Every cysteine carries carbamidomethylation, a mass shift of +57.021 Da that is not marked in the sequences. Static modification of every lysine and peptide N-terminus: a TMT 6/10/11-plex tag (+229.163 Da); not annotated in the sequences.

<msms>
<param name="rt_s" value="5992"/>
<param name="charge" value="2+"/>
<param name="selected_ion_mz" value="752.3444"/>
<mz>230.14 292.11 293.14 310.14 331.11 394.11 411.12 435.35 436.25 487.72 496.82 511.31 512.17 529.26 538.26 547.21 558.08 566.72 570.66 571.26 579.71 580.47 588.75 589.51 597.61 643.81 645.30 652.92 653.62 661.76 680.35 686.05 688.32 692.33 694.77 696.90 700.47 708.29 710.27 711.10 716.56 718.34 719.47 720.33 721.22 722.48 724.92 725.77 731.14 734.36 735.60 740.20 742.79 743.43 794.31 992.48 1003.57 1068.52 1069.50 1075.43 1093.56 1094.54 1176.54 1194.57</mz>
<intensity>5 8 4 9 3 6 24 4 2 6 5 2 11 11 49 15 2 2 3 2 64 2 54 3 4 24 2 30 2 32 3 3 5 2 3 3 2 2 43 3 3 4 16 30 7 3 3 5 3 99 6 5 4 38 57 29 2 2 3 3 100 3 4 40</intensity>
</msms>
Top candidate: STM(+15.99)DNPTTTQY
Est. probability: 0.99
Modifications: oxidation on M3 | Chemical formula: C59[13C]4H99N14[15N]O25S | Precursor error: -1.3 ppm | Matched intensity: 42% | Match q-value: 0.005 | Cleavage: one end was not made by the enzyme | Order not shown by the fragments: S1-D4, P6-T7, Q10-Y11
Ion assignments:
y2: 310.14
y3: 411.12
y4: 512.17
y6: 710.27
b4: 680.35
b5: 794.31
b7: 992.48
b8: 1093.56
b9: 1194.57
y2-H2O: 292.11
y3-NH3: 394.11
y6-H2O: 692.33
b3-H2O: 547.21
b8-H2O: 1075.43
b9-H2O: 1176.54
p-H2O++: 743.43
y6 13C: 711.10
b8 13C: 1094.54

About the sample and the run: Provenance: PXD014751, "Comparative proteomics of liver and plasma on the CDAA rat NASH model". Sample from Rattus norvegicus. Digestion: trypsin. Instrument and fragmentation method: Orbitrap Fusion Lumos, CID. Fragment m/z values are accurate only to about 0.5.